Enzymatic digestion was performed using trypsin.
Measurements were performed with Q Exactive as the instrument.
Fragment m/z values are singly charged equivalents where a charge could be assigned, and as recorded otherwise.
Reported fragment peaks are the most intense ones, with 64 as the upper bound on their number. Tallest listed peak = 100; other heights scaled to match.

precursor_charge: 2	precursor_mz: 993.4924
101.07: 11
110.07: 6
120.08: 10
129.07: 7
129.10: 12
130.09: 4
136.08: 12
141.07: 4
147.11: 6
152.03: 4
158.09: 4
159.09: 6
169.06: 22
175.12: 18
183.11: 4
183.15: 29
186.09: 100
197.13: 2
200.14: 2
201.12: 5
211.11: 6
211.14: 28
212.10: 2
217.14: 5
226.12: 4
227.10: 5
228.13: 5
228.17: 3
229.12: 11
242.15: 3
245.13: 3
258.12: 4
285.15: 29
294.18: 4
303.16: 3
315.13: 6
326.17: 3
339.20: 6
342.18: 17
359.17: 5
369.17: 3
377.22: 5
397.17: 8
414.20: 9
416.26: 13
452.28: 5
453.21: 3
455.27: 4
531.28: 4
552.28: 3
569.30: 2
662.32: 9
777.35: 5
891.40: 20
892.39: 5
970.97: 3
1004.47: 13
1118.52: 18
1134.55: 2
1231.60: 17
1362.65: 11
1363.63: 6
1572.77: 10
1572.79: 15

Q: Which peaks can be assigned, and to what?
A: [(175.12, "y(1) +R"), (416.26, "y(3) +QI"), (531.28, "y(4) +D"), (662.32, "y(5) +M"), (777.35, "y(6) +D"), (891.40, "y(7) +N"), (1004.47, "y(8) +I"), (1118.52, "y(9) +N"), (1231.60, "y(10) +L"), (1362.65, "y(11) +M"), (1572.79, "y(13) +PI"), (186.09, "b(2) +GQ"), (285.15, "b(3) +V"), (414.20, "b(4) +E"), (169.06, "b(2)-NH3"), (397.17, "b(4)-NH3"), (158.09, "a(2)"), (183.15, "internal PI-CO"), (200.14, "internal QV-CO"), (201.12, "internal VE-CO"), (211.11, "internal VE-H2O"), (211.14, "internal PI"), (217.14, "internal IM-CO"), (227.10, "internal EP"), (228.13, "internal QV"), (229.12, "internal VE"), (242.15, "internal QI"), (245.13, "internal IM"), (326.17, "internal VEP"), (342.18, "internal PIM"), (359.17, "internal MLN"), (455.27, "internal PIML"), (101.07, "imm(Q)")]

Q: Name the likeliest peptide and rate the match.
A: GQVEPIMLNINDMDQIR
Certainty: almost certain

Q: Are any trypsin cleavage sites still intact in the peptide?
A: No site was missed.

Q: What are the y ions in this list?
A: y1, y3, y4, y5, y6, y7, y8, y9, y10, y11 and y13.

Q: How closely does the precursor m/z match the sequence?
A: The theoretical value, m/z 993.4928, yields a relative error of -0.4 ppm.